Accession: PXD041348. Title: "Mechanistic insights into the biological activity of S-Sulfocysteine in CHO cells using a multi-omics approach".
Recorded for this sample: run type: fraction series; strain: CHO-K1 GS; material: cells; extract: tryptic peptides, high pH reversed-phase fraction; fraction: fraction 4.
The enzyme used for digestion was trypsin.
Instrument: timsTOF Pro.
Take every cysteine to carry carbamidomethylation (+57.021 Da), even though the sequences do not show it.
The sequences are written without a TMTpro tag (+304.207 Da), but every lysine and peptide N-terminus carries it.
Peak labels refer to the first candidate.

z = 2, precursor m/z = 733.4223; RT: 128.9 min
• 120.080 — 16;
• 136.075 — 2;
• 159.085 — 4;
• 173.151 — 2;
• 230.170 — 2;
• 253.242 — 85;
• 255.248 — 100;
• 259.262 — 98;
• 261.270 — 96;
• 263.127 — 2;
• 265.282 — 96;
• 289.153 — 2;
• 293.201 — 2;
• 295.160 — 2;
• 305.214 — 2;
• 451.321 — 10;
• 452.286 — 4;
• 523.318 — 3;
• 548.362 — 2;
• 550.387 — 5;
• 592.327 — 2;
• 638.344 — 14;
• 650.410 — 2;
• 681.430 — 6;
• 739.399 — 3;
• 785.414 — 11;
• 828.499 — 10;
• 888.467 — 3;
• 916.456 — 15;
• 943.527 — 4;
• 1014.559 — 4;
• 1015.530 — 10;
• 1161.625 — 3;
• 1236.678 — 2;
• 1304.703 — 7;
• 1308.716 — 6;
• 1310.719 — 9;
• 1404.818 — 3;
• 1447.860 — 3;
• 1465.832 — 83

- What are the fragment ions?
  * 451.321 = y1
* 550.387 = y2
* 681.430 = y3
* 828.499 = y4
* 943.527 = y5
* 1014.559 = y6
* 452.286 = b1
* 523.318 = b2
* 638.344 = b3
* 785.414 = b4
* 916.456 = b5
* 1015.530 = b6
* 888.467 = a5
* 1465.832 = prec
* 120.080 = immonium F
* 305.214 = intact tag

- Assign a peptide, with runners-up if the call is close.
  * FADFMVK 99%